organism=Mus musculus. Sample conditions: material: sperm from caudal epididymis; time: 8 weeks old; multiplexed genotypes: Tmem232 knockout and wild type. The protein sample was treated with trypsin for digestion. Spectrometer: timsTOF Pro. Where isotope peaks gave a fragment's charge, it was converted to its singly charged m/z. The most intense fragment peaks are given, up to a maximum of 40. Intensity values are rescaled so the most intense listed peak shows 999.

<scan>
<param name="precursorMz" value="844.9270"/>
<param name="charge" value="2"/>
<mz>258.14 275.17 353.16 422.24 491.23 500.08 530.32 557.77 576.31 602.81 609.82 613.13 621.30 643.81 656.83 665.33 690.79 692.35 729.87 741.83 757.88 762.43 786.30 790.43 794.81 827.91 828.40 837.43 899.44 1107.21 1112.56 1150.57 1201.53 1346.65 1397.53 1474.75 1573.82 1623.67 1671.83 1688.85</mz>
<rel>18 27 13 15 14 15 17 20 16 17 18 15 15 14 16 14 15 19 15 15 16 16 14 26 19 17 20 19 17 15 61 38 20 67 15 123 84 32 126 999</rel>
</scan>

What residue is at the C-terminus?
K = lysine.

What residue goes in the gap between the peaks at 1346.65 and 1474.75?
The step is 128.10; lysine (K) has residue mass 128.09 and matches it.

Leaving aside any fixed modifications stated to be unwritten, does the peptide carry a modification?
No modification to report.

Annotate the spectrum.
y2 +QK 275.17 | y7 899.44 | y9 +NV 1112.56 | y11 +PH 1346.65 | y12 +K 1474.75 | y13 +V 1573.82 | b7 790.43 | b11(2+) 643.81 | y2-NH3 258.14 | y11-NH3(2+) 665.33 | b4-H2O 422.24 | parent 1688.85 | internal PHNVMI 692.35

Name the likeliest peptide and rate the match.
- DVKPHNVMIDHQQK, confident